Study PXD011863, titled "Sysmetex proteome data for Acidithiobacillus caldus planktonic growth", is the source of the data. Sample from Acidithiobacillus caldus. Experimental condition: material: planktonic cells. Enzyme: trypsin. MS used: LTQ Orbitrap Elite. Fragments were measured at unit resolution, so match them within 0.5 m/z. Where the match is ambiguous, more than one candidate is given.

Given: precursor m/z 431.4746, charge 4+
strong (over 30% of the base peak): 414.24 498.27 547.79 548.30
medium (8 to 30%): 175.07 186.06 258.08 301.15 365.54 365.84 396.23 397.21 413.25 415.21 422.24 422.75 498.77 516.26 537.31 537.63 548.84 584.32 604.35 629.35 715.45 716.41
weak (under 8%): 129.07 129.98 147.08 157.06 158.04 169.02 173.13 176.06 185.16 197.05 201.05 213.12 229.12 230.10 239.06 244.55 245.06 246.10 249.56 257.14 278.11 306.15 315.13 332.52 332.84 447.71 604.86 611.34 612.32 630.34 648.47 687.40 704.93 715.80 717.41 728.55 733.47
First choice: LSNNSLVTIHHSDAKS [fairly high, 90%]
Modified residues: none
Elemental formula: C72H119N23O26
Monoisotopic mass: 1721.8697 Da
Share of listed intensity explained: 35%
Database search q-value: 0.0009
Source protein: Efflux transporter periplasmic adaptor subunit (BAE27_10800, A0A1E7YVL3)
Position in protein: 349-364
Organism: Acidithiobacillus caldus
Order not shown by the fragments: N4-S5, I9-S16
Matched peaks: 447.71 (y8^2), 498.27 (y9^2), 547.79 (y10^2), 365.84 (y10^3), 604.35 (y11^2), 704.93 (y13^2), 537.63 (y15^3), 201.05 (b2), 315.13 (b3), 516.26 (b5), 629.35 (b6), 611.34 (b6-H2O), 173.13 (a2), 630.34 (b6 isotope)